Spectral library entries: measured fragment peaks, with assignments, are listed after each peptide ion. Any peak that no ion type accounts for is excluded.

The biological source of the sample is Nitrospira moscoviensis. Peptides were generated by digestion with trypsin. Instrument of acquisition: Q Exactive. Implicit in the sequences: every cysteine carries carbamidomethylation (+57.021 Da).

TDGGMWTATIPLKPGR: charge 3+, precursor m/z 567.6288
BEGIN PEAKS
159.091[38] "imm W"
175.118[31] "y1"
189.085[18] "a2"
217.080[26] "b2"
329.190[39] "y3"
334.215[25] "y6++"
339.240[7] "internal PLK"
457.286[13] "y4"
570.365[8] "y5"
667.421[100] "y6"
780.508[12] "y7"
881.550[16] "y8"
952.585[17] "y9"
1053.631[19] "y10"
END PEAKS
How sure: very strong, 99%

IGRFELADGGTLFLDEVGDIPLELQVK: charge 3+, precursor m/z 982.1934
BEGIN PEAKS
211.143[10] "internal IP"
215.137[6] "internal TL"
229.116[14] "internal LD"
233.163[14] "internal LF-CO"
242.148[8] "internal LQ"
243.132[6] "internal EL"
245.075[16] "internal DE"
246.180[9] "y2"
261.159[14] "internal LF"
272.124[6] "internal VGD"
340.186[26] "internal PLE"
344.144[6] "internal DEV"
356.226[9] "y6-H2O++"
357.212[13] "y3-NH3"
358.160[9] "internal LDE"
374.240[13] "y3"
376.186[16] "internal FLD"
413.753[7] "y7++"
453.270[16] "internal IPLE"
487.321[29] "y4"
550.279[27] "b11-H2O++"
559.282[18] "b11++"
581.327[25] "internal PLELQ"
603.319[15] "b5"
606.817[10] "b12-H2O++"
615.827[10] "b12++"
616.370[10] "y5"
680.393[11] "internal PLELQV"
716.411[10] "b6"
787.447[15] "b7"
803.398[6] "b15++"
826.499[100] "y7"
902.468[31] "b8"
939.583[18] "y8"
959.486[8] "b9"
1016.505[8] "b10"
1054.605[11] "y9"
1099.558[20] "b11-H2O"
1111.631[46] "y10"
1117.560[28] "b11"
1202.647[13] "a12"
1210.702[14] "y11"
1230.644[39] "b12"
1377.714[22] "b13"
1454.752[9] "y13"
1490.785[6] "b14"
1605.796[8] "b15"
END PEAKS
How sure: very strong, 99%

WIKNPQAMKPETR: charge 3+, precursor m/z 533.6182
BEGIN PEAKS
159.091[83] "imm W"
175.118[17] "y1"
198.124[10] "internal PQ-CO"
226.117[31] "internal PQ"
242.185[8] "internal IK"
251.634[10] "y4++"
260.141[5] "internal MK"
272.174[85] "a2"
276.165[71] "y2"
297.154[20] "internal PQA"
300.169[6] "b2"
320.183[8] "b5++"
340.159[5] "internal NPQ"
356.228[7] "internal IKN"
411.195[5] "internal NPQA"
428.196[7] "internal PQAM"
471.742[5] "y8-H2O++"
472.235[12] "y8-NH3++"
480.752[7] "y8++"
485.234[8] "y4-NH3"
502.259[100] "y4"
525.280[8] "b4-NH3"
529.274[58] "y9++"
542.309[5] "b4"
577.782[5] "y10-NH3++"
586.295[18] "y10++"
630.353[24] "y5"
650.348[12] "y11++"
650.845[14] "y11++ isotope"
706.885[5] "y12++"
707.386[6] "y12++ isotope"
761.393[30] "y6"
832.430[47] "y7"
960.493[10] "y8"
1057.541[47] "y9"
1171.586[8] "y10"
END PEAKS
How sure: very strong, 99%

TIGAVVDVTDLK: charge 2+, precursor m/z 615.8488
BEGIN PEAKS
86.097[13] "imm L/I"
101.071[8] "internal GA-CO"
129.065[1] "internal GA"
129.102[6] "y1-H2O"
130.086[2] "y1-NH3"
143.117[4] "internal IG-CO"
147.112[5] "y1"
171.112[3] "internal IG"
183.112[2] "internal VT-H2O"
187.143[100] "a2"
201.122[2] "internal VT"
215.102[2] "internal VD"
215.138[14] "b2"
228.133[8] "internal GAV"
242.149[2] "internal IGA"
254.149[1] "b3-H2O"
260.196[8] "y2"
272.159[9] "b3"
298.138[1] "internal DVT-H2O"
314.169[3] "internal VVD"
315.203[2] "a4"
316.149[1] "internal DVT"
325.185[2] "b4-H2O"
327.200[3] "internal GAVV"
343.196[3] "b4"
375.222[4] "y3"
431.176[3] "internal DVTD"
476.270[6] "y4"
575.334[5] "y5"
690.361[6] "y6"
789.431[7] "y7"
888.498[3] "y8"
998.541[1] "y10-H2O"
1016.558[15] "y10"
END PEAKS
How sure: very strong, 99%

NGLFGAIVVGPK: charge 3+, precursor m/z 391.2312
BEGIN PEAKS
84.081[19] "imm K-NH3"
86.097[100] "imm L/I"
120.080[36] "imm F"
129.102[15] "y1-H2O"
144.076[5] "a2"
172.071[6] "b2"
226.153[34] "y2-H2O"
244.164[28] "y2"
283.174[7] "y3-H2O"
285.154[9] "b3"
301.186[64] "y3"
400.253[34] "y4"
499.320[27] "y5"
543.251[6] "b6-NH3"
612.403[10] "y6"
END PEAKS
How sure: very strong, 99%